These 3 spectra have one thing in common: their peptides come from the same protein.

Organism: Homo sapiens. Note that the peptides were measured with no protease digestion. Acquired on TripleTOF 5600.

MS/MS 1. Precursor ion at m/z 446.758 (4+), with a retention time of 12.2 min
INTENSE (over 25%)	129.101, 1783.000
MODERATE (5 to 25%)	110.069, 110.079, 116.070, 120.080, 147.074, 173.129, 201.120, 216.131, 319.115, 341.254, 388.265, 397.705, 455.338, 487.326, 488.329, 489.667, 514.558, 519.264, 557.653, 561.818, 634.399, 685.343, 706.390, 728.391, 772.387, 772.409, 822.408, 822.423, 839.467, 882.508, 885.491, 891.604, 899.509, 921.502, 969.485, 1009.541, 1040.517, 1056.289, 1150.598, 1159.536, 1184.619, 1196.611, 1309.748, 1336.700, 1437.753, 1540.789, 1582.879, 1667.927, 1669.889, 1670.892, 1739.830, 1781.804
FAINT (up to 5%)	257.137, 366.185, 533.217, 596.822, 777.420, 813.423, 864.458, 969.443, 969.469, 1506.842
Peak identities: 147.074 (y1 +Q); 388.265 (y3 +KI); 487.326 (y4 +V); 634.399 (y5 +F); 899.509 (y7 +QH); 728.391 (y11^2); 1670.892 (y13 +SK); 557.653 (y13^3); 201.120 (b2 +LS); 885.491 (b7); 1150.598 (b9 +QH); 882.508 (y7-17); 1437.753 (y11-18); 1506.842 (b12-18); 173.129 (a2); 341.254 (int. VKI); 488.329 (int. FVKI); 110.069 (imm. H); 120.080 (imm. F)
Best hit: LSKVWRDQHFVKIQ (high, 99%)

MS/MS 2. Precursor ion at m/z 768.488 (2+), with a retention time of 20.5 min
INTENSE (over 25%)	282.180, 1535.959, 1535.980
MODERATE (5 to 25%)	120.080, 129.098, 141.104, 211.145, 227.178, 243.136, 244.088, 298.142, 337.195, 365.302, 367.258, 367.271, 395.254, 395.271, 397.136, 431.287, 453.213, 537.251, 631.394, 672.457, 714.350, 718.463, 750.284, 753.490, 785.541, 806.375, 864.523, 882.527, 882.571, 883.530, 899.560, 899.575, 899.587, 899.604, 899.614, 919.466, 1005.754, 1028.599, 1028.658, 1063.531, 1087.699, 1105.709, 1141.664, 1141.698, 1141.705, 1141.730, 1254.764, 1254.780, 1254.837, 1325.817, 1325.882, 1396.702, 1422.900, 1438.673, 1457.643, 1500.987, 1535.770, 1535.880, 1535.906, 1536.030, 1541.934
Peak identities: 431.287 (y3 +RKQ); 672.457 (y5 +KL); 785.541 (y6 +L); 899.575 (y7 +N); 1028.599 (y8 +E); 1141.705 (y9 +L); 1254.780 (y10 +L); 1325.817 (y11 +A); 1422.900 (y12 +P); 211.145 (b2 +LP); 282.180 (b3 +A); 395.271 (b4 +L); 864.523 (b8); 1105.709 (b10 +KL); 631.394 (b11^2 +R); 882.571 (y7-17); 1087.699 (b10-18); 367.271 (a4); 1535.980 (prec)
Best hit: LPALLENLKLRKQ (high, 99%)

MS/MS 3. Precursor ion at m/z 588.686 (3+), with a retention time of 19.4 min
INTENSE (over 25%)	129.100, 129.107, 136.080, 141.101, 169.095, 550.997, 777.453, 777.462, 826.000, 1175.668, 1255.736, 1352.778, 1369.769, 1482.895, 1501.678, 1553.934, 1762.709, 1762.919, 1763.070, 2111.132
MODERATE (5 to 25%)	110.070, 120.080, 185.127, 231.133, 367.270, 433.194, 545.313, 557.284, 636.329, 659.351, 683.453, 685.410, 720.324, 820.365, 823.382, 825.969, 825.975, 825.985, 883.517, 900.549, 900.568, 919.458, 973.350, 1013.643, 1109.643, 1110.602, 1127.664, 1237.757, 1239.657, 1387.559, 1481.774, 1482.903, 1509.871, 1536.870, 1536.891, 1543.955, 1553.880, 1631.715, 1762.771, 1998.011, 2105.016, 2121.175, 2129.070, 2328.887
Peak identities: 659.351 (y5); 900.549 (y7 +KL); 1013.643 (y8 +L); 1127.664 (y9 +N); 1369.769 (y11 +LE); 685.410 (y11^2); 1482.895 (y12 +L); 1553.934 (y13 +A); 777.462 (y13^2); 825.985 (y14^2 +P); 550.997 (y14^3); 883.517 (y7-17); 1110.602 (y9-17); 1239.657 (y10-17); 1352.778 (y11-17); 1536.891 (y13-17)
Best hit: LPALLENLKLRKQNN (high, 99%)

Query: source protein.
Transferrin receptor protein 1 (TFRC, P02786).

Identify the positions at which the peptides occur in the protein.
LSKVWRDQHFVKIQ (178-191), LPALLENLKLRKQ (709-721), LPALLENLKLRKQNN (709-723).

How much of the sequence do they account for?
The peptides cover 29 of the 760 residues, i.e. 4%.